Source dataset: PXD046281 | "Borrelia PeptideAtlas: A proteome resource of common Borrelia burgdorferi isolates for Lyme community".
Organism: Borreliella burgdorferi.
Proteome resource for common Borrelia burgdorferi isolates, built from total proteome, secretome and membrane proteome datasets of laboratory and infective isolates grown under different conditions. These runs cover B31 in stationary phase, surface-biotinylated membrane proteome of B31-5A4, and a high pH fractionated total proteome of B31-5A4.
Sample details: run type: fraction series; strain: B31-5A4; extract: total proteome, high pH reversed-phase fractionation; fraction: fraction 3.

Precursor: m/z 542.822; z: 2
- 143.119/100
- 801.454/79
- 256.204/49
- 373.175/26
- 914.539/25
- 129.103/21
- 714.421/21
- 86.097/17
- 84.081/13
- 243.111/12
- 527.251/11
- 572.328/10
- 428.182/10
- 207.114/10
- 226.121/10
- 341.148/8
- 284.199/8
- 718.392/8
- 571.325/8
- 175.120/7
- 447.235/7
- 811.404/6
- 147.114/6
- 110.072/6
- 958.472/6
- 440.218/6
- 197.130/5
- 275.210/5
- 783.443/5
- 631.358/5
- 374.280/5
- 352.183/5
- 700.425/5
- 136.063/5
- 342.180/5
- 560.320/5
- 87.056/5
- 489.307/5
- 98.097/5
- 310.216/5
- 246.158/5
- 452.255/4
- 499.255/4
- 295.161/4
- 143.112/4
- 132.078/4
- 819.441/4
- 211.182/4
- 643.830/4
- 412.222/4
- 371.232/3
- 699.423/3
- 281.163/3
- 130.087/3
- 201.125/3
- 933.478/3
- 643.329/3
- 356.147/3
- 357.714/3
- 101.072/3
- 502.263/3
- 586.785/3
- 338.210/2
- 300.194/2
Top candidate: no peptide assigned
Neutral mass: 1083.629 Da